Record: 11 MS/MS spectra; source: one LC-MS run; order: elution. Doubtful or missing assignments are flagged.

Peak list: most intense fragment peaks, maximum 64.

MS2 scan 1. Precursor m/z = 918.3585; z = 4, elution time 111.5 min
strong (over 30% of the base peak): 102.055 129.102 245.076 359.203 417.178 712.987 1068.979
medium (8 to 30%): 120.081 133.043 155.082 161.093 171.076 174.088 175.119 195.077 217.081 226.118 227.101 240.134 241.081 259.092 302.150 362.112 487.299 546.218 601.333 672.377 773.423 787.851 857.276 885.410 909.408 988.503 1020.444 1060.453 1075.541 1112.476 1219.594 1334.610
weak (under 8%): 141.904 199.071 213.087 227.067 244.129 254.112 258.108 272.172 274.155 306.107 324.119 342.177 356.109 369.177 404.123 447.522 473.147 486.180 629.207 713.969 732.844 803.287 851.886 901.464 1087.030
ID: NSC[Carbamidomethyl]QDS[Phospho]EADEETSPGFDEQEDGSSSQTANKPSR with an M+1 precursor 50%; else NSC[Carbamidomethyl]QDSEADEETS[Phospho]PGFDEQEDGSSSQTANKPSR with an M+1 precursor 25%; else NSC[Carbamidomethyl]QDSEADEET[Phospho]SPGFDEQEDGSSSQTANKPSR with an M+1 precursor 5%; else NS[Phospho]C[Carbamidomethyl]QDSEADEETSPGFDEQEDGSSSQTANKPSR with an M+1 precursor 5%
Positional isomers that this scan does not fully resolve.
Identified fragments, assuming the first: 1068.979 is y20^2+, 359.203 is y3, 102.055 is imm(E), 712.987 is y20^3+, 417.178 is PGFD internal, 245.076 is DE internal, 1060.453 is y20-17^2+, 773.423 is y7, 241.081 is EE-18 internal, 601.333 is y5, 1334.610 is y13, 155.082 is PG internal, 487.299 is y4, 672.377 is y6, 1020.444 is y19^2+, 1219.594 is y12, 217.081 is DE-28 internal, 546.218 is PGFDE internal, 362.112 is b3, 175.119 is y1, 133.043 is imm(C(cam)), 988.503 is y9, 302.150 is PGF internal, 787.851 is y15-17^2+, 1112.476 is y21^2+, 120.081 is imm(F), 909.408 is y17-18^2+, 259.092 is EE internal, 174.088 is a2, 1075.541 is y10, 227.067 is DE-18 internal, 404.123 is C[Carbamidomethyl]QD internal, 342.177 is y3-17, 851.886 is y16-18^2+, 258.108 is EQ internal, 473.147 is b4-17

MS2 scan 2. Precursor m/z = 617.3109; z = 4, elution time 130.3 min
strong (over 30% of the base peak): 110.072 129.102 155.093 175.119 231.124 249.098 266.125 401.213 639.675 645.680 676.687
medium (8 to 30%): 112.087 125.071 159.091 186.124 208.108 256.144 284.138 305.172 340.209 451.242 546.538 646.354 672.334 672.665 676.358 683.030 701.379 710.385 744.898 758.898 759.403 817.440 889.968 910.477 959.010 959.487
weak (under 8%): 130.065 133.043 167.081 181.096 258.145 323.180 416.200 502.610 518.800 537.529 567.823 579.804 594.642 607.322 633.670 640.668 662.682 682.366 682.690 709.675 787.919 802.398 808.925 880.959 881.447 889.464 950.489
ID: GKHQPWQSPERPLSRLS[Phospho]PER with an M+1 precursor 80%; else GKHQPWQSPERPLS[Phospho]RLSPER with an M+1 precursor 10%; else GKHQPWQS[Phospho]PERPLSRLSPER with an M+1 precursor 5%
Positional isomers that this scan does not fully resolve.
Identified fragments, assuming the first: 110.072 is imm(H), 175.119 is y1, 401.213 is y3, 672.665 is y16^3+ M+1, 305.172 is b3-18, 759.403 is y12^2+ M+1, 159.091 is imm(W), 112.087 is imm(R-17), 672.334 is y16^3+, 959.487 is y15^2+, 959.010 is y16-98^2+, 910.477 is y15-98^2+, 758.898 is y12^2+, 186.124 is b2, 451.242 is b4, 817.440 is y14-98^2+, 518.800 is y9-98^2+, 802.398 is y13^2+, 323.180 is b3

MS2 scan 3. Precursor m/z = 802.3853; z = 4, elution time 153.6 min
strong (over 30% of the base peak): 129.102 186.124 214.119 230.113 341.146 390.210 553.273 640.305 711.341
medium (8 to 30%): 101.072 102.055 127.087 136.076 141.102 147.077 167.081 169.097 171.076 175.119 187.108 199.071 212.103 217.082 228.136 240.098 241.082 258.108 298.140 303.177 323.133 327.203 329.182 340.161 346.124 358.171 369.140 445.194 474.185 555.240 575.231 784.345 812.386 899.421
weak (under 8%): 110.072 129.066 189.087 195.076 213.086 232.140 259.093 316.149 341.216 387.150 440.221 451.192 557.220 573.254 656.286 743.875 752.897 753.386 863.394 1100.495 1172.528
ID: NVLLNSLQKEDKS[Phospho]PETGTAGGSSTASYSAGR with an M+1 precursor 60%; else NVLLNS[Phospho]LQKEDKSPETGTAGGSSTASYSAGR with an M+1 precursor 15%; else NVLLNSLQKEDKSPETGT[Phospho]AGGSSTASYSAGR with an M+1 precursor 5%; else NVLLNSLQKEDKSPET[Phospho]GTAGGSSTASYSAGR with an M+1 precursor 5%
Positional isomers that this scan does not fully resolve.
Identified fragments, assuming the first: 186.124 is a2, 640.305 is y6, 214.119 is b2, 230.113 is GTA internal, 711.341 is y7, 553.273 is y5, 390.210 is y4, 327.203 is b3, 136.076 is imm(Y), 212.103 is GTA-18 internal, 812.386 is y8, 102.055 is imm(E), 101.072 is imm(Q), 175.119 is y1, 899.421 is y9, 171.076 is ST-18 internal, 228.136 is LN internal, 303.177 is y3, 329.182 is SLQ internal, 129.066 is AG internal, 1100.495 is y12, 232.140 is y2, 189.087 is ST internal, 863.394 is y19-98^2+, 341.216 is LLN internal

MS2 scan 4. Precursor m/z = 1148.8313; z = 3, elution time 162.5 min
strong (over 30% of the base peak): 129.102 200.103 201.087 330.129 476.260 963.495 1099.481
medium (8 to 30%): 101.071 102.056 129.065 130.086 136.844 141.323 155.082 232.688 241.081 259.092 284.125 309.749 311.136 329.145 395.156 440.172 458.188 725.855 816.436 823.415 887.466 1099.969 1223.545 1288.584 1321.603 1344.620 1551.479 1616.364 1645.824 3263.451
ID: GAAEEAELEDS[Phospho]DDEEKPVKQDDFPKDFGPR with an M+1 precursor 90%
Modifications: phosphorylation on S11
Identified fragments: 476.260 is y4, 201.087 is AE internal, 200.103 is b3, 330.129 is AEE internal, 963.495 is y8, 1223.545 is y21-98^2+, 823.415 is y14^2+, 259.092 is EE internal, 155.082 is GP internal, 816.436 is y7, 1645.824 is y14, 1321.603 is y11, 1344.620 is y23-98^2+, 311.136 is b4-18, 241.081 is EE-18 internal, 458.188 is b5, 102.056 is imm(E), 129.065 is b2, 101.071 is a2, 887.466 is y15^2+, 329.145 is b4, 440.172 is b5-18

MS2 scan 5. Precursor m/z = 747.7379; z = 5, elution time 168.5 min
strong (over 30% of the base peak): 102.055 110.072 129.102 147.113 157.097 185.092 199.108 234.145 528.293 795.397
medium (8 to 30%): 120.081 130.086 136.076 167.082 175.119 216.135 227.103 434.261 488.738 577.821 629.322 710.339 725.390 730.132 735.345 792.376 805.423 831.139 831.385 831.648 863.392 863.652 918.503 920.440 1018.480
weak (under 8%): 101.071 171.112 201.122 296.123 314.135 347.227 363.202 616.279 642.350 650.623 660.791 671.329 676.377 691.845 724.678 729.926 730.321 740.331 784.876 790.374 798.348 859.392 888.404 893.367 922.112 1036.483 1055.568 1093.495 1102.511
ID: SPEGEQEDRPGLHAYEKEDS[Phospho]DEVHLEELSLSK with an M+2 precursor 70%; else S[Phospho]PEGEQEDRPGLHAYEKEDSDEVHLEELSLSK with an M+2 precursor 15%; else SPEGEQEDRPGLHAY[Phospho]EKEDSDEVHLEELSLSK with an M+2 precursor 5%
Positional isomers that this scan does not fully resolve.
Identified fragments, assuming the first: 110.072 is imm(H), 157.097 is a2, 129.102 is y1-18, 185.092 is b2, 234.145 is y2, 147.113 is y1, 199.108 is PE-28 internal, 102.055 is imm(E), 528.293 is y9^2+, 805.423 is y7, 130.086 is y1-17, 918.503 is y8, 136.076 is imm(Y), 227.103 is PE internal, 216.135 is y2-18, 167.082 is b2-18, 434.261 is y4, 920.440 is y16-98^2+, 577.821 is y10^2+, 730.132 is y31^5+ M+1, 893.367 is b23^3+, 201.122 is LS internal, 314.135 is b3, 296.123 is b3-18, 676.377 is y6, 1055.568 is y9, 101.071 is imm(Q), 729.926 is y31^5+, 642.350 is y11^2+, 347.227 is y3, 171.112 is GL internal

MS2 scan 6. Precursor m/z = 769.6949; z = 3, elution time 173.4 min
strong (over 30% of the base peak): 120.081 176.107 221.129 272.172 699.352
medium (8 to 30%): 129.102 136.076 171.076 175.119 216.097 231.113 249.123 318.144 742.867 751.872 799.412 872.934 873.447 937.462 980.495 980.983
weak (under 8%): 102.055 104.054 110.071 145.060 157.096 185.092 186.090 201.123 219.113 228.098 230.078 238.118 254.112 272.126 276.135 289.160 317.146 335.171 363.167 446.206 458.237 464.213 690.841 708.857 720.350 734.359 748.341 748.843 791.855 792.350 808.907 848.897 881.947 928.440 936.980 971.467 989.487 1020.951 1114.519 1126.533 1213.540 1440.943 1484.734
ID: FTSGAFLSPSVSVQEC[Carbamidomethyl]RT[Phospho]PR with an M+1 precursor 75%
Identified fragments: 120.081 is imm(F), 272.172 is y2, 221.129 is a2, 699.352 is y12-98^2+, 742.867 is y13-98^2+, 175.119 is y1, 980.495 is y18-98^2+, 799.412 is y14-98^2+, 231.113 is b2-18, 249.123 is b2, 216.097 is SGA internal, 318.144 is b3-18, 363.167 is SGAF internal, 936.980 is y17-98^2+, 145.060 is SG internal, 185.092 is SP internal, 276.135 is GAF internal, 748.843 is y12^2+ M+1, 201.123 is LS internal, 446.206 is b5-18, 748.341 is y12^2+, 254.112 is SPS-18 internal, 791.855 is y13^2+, 157.096 is SP-28 internal, 317.146 is TSGA internal, 464.213 is b5, 219.113 is AF internal, 102.055 is imm(E), 928.440 is y7-98, 272.126 is SPS internal, 1484.734 is y13-98

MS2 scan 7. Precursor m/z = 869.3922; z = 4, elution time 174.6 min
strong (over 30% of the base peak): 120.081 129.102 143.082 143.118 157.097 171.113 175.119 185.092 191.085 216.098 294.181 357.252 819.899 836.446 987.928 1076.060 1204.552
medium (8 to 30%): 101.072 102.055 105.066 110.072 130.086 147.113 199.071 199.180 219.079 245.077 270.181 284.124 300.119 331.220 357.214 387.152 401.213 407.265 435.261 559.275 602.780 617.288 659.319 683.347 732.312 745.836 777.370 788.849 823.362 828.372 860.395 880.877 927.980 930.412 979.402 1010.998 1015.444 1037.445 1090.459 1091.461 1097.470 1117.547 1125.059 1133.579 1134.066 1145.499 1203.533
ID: AVVTEPAKGEEAFQMS[Phospho]EVDEESGLKDSEPER with an M+1 precursor 60%; else AVVT[Phospho]EPAKGEEAFQMSEVDEESGLKDSEPER with an M+1 precursor 30%
Positional isomers that this scan does not fully resolve.
Identified fragments, assuming the first: 175.119 is y1, 143.118 is a2, 836.446 is b9-17, 120.081 is imm(F), 171.113 is b2, 559.275 is y10^2+, 102.055 is imm(E), 387.152 is GEEA internal, 357.214 is LKD internal, 617.288 is y5, 401.213 is y3, 732.312 is y6, 101.072 is imm(Q), 745.836 is y13^2+, 1117.547 is y10, 270.181 is b3, 1097.470 is y19-98^2+

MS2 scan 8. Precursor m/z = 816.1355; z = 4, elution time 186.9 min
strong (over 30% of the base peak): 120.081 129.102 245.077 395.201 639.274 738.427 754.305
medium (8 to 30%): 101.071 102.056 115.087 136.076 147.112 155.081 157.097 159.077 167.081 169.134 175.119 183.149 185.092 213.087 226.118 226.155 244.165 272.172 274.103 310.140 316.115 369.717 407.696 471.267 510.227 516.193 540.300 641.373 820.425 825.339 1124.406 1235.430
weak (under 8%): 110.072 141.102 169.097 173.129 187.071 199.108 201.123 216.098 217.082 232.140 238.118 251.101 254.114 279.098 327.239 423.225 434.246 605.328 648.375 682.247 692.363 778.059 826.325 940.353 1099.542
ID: SADEADELPPDLPKPPS[Phospho]PAPSSEDPGLAQPR with an M+1 precursor 45%; else SADEADELPPDLPKPPSPAPS[Phospho]SEDPGLAQPR with an M+1 precursor 10%; else SADEADELPPDLPKPPSPAPSS[Phospho]EDPGLAQPR with an M+1 precursor 5%
Positional isomers that this scan does not fully resolve.
Identified fragments, assuming the first: 738.427 is y7, 175.119 is y1, 101.071 is imm(Q), 369.717 is y7^2+, 272.172 is y2, 471.267 is y4, 316.115 is ADE internal, 102.056 is imm(E), 516.193 is PSSED internal, 159.077 is b2, 274.103 is b3, 641.373 is y6, 310.140 is PPD internal, 423.225 is LPPD internal, 648.375 is PPDLPK internal

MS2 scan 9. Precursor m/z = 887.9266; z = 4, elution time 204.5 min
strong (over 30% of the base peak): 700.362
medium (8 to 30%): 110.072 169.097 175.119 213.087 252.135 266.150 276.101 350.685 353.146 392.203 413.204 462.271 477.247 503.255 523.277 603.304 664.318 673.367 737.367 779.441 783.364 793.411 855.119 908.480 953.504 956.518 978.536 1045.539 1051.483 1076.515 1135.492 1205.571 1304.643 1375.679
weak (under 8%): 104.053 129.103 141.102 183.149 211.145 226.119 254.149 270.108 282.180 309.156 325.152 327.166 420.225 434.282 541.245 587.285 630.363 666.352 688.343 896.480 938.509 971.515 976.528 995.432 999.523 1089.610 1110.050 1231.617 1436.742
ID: GAM[Oxidation]PPAPVPAGTPAPPGPATMMPDGTLGLT[Phospho]PPTTER with an M+1 precursor 90%
Modifications: oxidation on M3 and phosphorylation on T30
Identified fragments: 700.362 is y6, 462.271 is PPAPV internal, 350.685 is y6^2+, 737.367 is b8, 603.304 is y5, 953.504 is y9-98, 175.119 is y1, 266.150 is PPA internal, 477.247 is b6-64, 673.367 is b8-64, 1051.483 is y9, 252.135 is PPG internal, 392.203 is y7-98^2+, 276.101 is b3, 309.156 is b4-64, 541.245 is b6, 104.053 is imm(M), 226.119 is PAG internal, 1231.617 is b14, 270.108 is PDG internal, 420.225 is PAPPG internal, 1436.742 is y14-98, 896.480 is y8-98, 327.166 is PAGT internal, 1110.050 is y22-98^2+, 999.523 is b12-64

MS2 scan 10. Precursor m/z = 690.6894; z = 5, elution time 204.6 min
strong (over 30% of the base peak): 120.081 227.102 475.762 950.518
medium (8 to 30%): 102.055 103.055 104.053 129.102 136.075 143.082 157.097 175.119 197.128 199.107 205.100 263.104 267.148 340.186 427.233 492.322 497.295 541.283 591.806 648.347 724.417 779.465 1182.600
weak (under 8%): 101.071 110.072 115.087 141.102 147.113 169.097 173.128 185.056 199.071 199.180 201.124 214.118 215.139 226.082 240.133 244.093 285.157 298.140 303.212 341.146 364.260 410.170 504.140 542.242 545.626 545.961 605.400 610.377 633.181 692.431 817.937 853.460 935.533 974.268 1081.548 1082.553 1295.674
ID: GDM[Oxidation]S[Phospho]DEDDENEFFDAPEIITMPENLGHKR with an M+2 precursor 85%
Modifications: oxidation on M3 and phosphorylation on S4
Identified fragments: 120.081 is imm(F), 475.762 is y8^2+, 227.102 is PE internal, 950.518 is y8, 199.107 is PE-28 internal, 102.055 is imm(E), 340.186 is PEI internal, 175.119 is y1, 497.295 is y4, 263.104 is FD internal, 1182.600 is y10, 724.417 is y6, 541.283 is y9^2+, 648.347 is y11^2+, 104.053 is imm(M), 197.128 is IT-18 internal, 591.806 is y10^2+, 427.233 is y7^2+, 215.139 is IT internal, 226.082 is EN-18 internal, 169.097 is AP internal, 1082.553 is y9 M+1, 410.170 is FFD internal, 853.460 is y7, 1081.548 is y9, 504.140 is b5-98, 285.157 is y7^3+, 141.102 is AP-28 internal, 1295.674 is y11, 303.212 is y2, 545.961 is y14^3+ M+1, 633.181 is b6-98, 298.140 is APE internal, 244.093 is EN internal, 341.146 is PEN internal, 817.937 is y14^2+, 545.626 is y14^3+, 610.377 is y5, 110.072 is imm(H)

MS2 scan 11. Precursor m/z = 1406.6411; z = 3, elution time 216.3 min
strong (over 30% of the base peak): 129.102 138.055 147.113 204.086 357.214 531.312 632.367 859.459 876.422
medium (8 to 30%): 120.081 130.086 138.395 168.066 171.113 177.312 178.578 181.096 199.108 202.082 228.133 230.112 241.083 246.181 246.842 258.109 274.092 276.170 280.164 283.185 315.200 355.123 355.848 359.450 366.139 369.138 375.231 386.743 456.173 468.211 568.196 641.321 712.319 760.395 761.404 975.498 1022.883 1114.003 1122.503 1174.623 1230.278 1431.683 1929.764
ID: FKVQGEAVSNIQENTQTPTVQEES[Phospho]EEEEVDETGVEVK with an M+2 precursor 55%; else FKVQGEAVSNIQENTQTPT[Phospho]VQEESEEEEVDETGVEVK with an M+2 precursor 20%; else FKVQGEAVSNIQENTQT[Phospho]PTVQEESEEEEVDETGVEVK with an M+2 precursor 10%
Positional isomers that this scan does not fully resolve.
Identified fragments, assuming the first: 632.367 is y6, 129.102 is y1-18, 531.312 is y5, 147.113 is y1, 357.214 is y3-18, 876.422 is y8, 859.459 is b8, 258.109 is GEA internal, 975.498 is y9, 761.404 is y7, 246.181 is y2, 1122.503 is y20-98^2+, 276.170 is b2, 120.081 is imm(F), 760.395 is b7, 130.086 is y1-17

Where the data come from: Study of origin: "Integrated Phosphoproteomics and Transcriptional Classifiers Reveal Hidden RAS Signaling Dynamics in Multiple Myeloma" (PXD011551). In terms of species, the sample is from Homo sapiens. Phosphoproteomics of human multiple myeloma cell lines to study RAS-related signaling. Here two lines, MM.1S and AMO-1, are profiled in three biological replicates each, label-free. Sample details: health: multiple myeloma; strain: MM.1S; extract: phosphopeptide enrichment (Fe3+-IMAC). Digestion was done with trypsin. Instrument: Q Exactive Plus, HCD.